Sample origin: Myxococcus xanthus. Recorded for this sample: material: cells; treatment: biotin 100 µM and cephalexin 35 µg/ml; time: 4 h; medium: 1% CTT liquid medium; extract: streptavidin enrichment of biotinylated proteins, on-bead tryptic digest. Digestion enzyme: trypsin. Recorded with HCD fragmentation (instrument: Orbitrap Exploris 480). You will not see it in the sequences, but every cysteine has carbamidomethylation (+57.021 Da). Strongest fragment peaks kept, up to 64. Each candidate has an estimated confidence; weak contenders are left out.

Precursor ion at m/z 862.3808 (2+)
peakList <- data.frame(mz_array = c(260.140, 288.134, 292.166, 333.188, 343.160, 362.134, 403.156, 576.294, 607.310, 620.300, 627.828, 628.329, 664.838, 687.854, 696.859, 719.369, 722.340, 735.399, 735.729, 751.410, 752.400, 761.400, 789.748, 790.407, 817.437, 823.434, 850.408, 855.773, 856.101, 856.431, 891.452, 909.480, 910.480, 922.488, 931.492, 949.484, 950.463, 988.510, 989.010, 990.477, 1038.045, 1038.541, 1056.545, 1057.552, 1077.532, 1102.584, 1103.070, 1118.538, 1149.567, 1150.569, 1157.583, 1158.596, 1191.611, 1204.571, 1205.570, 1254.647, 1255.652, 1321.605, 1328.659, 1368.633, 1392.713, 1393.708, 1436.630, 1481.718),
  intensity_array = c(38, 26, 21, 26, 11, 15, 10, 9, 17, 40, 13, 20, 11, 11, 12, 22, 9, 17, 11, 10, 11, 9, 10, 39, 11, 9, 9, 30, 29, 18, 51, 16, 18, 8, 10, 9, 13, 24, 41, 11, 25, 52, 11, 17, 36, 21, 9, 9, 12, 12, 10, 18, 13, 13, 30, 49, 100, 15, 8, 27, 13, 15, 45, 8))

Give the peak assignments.
333.19 y3, 620.30 y6, 719.37 y7, 790.41 y8, 891.45 y9, 1077.53 y10, 1321.61 y12, 1436.63 y13, 288.13 b2, 260.14 a2

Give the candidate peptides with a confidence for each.
  TWDDEWTAVTADGTR (99%)
Likely co-fragmented peptide: DTYKVDQVIQHPTFGTGYVSAVR/3 at m/z 861.11, with 607.31 b5, 722.34 b6, 751.41 y7, 909.48 y9, 1056.55 y10, 1254.65 y12